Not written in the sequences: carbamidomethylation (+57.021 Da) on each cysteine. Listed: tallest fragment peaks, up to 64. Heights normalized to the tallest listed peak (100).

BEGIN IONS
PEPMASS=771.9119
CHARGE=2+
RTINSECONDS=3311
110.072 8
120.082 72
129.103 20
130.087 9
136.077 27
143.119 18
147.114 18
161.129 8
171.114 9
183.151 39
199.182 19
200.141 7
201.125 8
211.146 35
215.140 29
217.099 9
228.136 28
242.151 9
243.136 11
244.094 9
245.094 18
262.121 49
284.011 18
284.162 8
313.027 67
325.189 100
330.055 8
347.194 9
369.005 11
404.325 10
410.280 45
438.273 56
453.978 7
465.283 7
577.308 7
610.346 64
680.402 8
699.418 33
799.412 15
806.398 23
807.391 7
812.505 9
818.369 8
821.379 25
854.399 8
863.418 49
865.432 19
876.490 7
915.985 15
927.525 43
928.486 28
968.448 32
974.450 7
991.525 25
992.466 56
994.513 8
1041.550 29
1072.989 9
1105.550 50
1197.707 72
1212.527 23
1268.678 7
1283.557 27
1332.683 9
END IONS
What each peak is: 147.114 y1+; 806.398 y7+; 863.418 y8+; 992.466 y9+; 1105.550 y10+; 1332.683 y12+; 211.146 b2+; 325.189 b3+; 438.273 b4+; 680.402 b6+; 129.103 y1-H2O+; 130.087 y1-NH3+; 974.450 y9-H2O+; 1041.550 y10-CH4SO+; 1268.678 y12-CH4SO+; 183.151 a2+; 410.280 a4+
Rank 1: PLNIIEGPLM[Oxidation]NGMK (confidence 75%); alternatively PLNIIEGPLMNGM[Oxidation]K (confidence 20%)

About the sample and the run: Biological source: Homo sapiens. enzyme=trypsin. Fragmentation | HCD.